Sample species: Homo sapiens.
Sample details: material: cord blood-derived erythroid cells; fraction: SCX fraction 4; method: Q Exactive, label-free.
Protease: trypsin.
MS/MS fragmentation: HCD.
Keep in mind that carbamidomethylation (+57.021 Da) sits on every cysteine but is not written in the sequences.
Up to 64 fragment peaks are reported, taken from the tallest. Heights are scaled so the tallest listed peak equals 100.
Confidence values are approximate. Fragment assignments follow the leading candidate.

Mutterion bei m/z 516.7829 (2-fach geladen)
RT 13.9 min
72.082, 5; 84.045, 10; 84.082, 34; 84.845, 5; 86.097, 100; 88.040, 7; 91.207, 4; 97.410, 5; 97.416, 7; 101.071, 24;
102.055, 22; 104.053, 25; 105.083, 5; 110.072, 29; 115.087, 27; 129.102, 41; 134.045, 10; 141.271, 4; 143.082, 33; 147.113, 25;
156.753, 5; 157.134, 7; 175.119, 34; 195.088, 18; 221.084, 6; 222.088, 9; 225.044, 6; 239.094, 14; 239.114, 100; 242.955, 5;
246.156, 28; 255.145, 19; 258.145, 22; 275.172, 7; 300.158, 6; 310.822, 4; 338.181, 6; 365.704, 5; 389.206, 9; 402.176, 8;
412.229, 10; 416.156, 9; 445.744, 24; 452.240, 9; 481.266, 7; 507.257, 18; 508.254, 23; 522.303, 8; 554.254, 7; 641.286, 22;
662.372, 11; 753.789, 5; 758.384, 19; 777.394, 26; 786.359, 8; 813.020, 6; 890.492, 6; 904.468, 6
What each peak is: 147.113 = y1 | 275.172 = y2 | 412.229 = y3 | 662.372 = y5 | 777.394 = y6 | 389.206 = y6++ | 890.492 = y7 | 445.744 = y7++ | 481.266 = y8++ | 143.082 = b2 | 508.254 = b5 | 758.384 = b7 | 129.102 = y1-H2O | 258.145 = y2-NH3 | 115.087 = a2 | 300.158 = internal AID | 84.045 = imm. Q-NH3 | 84.082 = imm. K-NH3 | 86.097 = imm. L/I | 88.040 = imm. D | 101.071 = imm. Q | 110.072 = imm. H
Top candidate: AAIDHLHQK
Conf.: firm
Modifications: none
Molecular formula: C45H73N15O13
Calculated mass: 1031.5512 Da
Matched intensity: 52%
Cleavages seen: 8 of 8
Precursor neutral mass: 1031.551 Da
Order taken from the database: none